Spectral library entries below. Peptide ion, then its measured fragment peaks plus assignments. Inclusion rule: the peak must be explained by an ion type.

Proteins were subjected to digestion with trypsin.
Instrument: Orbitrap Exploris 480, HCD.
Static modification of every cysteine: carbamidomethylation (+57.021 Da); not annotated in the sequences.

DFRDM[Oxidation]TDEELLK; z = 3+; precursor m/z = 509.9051
```text
120.081: 100 imm. F
129.102: 69 y1-H2O
130.086: 34 y1-NH3
147.113: 59 y1
235.108: 28 a2
260.197: 22 y2
534.229: 12 b4
631.366: 16 y5
746.393: 16 y6
```
Posterior probability: 99%